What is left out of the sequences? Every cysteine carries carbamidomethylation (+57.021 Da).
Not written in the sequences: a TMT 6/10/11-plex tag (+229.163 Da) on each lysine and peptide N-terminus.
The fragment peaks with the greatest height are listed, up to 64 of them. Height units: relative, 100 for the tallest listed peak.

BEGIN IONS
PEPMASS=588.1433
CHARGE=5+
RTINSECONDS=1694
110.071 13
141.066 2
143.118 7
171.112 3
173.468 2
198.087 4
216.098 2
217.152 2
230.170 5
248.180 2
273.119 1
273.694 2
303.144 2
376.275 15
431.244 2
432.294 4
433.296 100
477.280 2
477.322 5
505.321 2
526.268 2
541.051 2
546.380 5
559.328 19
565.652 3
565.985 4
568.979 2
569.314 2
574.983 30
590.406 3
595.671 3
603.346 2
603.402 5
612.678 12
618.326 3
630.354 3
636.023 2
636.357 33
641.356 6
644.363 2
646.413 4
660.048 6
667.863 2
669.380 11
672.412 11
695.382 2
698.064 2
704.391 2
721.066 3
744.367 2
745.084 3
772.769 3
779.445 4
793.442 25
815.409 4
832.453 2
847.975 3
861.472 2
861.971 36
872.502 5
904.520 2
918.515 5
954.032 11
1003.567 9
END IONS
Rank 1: TLDLPTTFDRPVHIAVIGGTGLGK (confidence 0.99)
Precursor mass error: -3.4 ppm; Matched intensity: 78%; Bond coverage: 13 of 23; Source protein: S-methyl-5'-thioadenosine phosphorylase (CTHT_0044080, G0S904); Protein's organism: Chaetomium thermophilum; Neutral mass: 2935.680 Da; Order not fixed by the main ion series: T1-D3, P5-R10, P11-V12, I17-G19
Ion assignments:
| m/z | ion |
|---|---|
| 376.275 | y1 |
| 433.296 | y2 |
| 217.152 | y2++ |
| 546.380 | y3 |
| 273.694 | y3++ |
| 603.402 | y4 |
| 559.328 | b3 |
| 672.412 | b4 |
| 695.382 | b10++ |
| 793.442 | b12++ |
| 861.971 | b13++ |
| 574.983 | b13+++ |
| 918.515 | b14++ |
| 612.678 | b14+++ |
| 954.032 | b15++ |
| 636.357 | b15+++ |
| 1003.567 | b16++ |
| 669.380 | b16+++ |
| 745.084 | b19+++ |
| 143.118 | internal-AV-CO |
| 171.112 | internal-AV |
| 198.087 | internal-GGT-H2O |
| 216.098 | internal-GGT |
| 273.119 | internal-GGTG |
| 110.071 | imm. H |
| 230.170 | intact tag |

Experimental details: The sample under study is from Thermochaetoides thermophila. Digested with trypsin. Measured on Q Exactive Plus (HCD).